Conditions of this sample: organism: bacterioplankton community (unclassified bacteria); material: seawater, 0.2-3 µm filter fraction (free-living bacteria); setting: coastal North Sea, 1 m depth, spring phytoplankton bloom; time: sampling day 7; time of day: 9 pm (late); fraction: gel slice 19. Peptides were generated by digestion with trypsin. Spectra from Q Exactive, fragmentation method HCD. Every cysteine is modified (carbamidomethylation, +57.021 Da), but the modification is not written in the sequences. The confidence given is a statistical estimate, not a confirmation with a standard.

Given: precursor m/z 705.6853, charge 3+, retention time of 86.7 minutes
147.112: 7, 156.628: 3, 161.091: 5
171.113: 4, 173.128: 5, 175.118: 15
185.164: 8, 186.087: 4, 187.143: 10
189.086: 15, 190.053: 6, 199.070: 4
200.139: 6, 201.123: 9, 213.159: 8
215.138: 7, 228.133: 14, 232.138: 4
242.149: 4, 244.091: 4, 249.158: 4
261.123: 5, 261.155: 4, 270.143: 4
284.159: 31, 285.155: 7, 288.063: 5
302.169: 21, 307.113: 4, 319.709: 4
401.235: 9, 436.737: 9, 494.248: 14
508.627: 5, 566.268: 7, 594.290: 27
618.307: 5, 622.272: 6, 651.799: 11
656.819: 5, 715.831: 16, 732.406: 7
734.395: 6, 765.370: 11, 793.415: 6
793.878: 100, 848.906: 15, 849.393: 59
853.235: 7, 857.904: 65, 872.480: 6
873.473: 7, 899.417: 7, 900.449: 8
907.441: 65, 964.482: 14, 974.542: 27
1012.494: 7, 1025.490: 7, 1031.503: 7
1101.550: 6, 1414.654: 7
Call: TSIVQGVQDAEDRLNEANR
Assignment confidence: very strong
Precursor mass error: -0.5 ppm
Bond coverage: 11 of 18
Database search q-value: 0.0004
Precursor neutral mass: 2114.034 Da
Order taken from the database: T1-S2, A10-E11, R13-N18
Peak labels:
175.118,y1
436.737,y7^2
494.248,y8^2
594.290,y10^2
651.799,y11^2
715.831,y12^2
765.370,y13^2
793.878,y14^2
857.904,y15^2
907.441,y16^2
189.086,b2
302.169,b3
401.235,b4
848.906,y15-H2O^2
849.393,y15-NH3^2
284.159,b3-H2O
161.091,a2
173.128,internal SI-CO
185.164,internal IV-CO
186.087,internal QG
200.139,internal VQ-CO
201.123,internal SI
213.159,internal IV
228.133,internal VQ
244.091,internal QD
285.155,internal VQG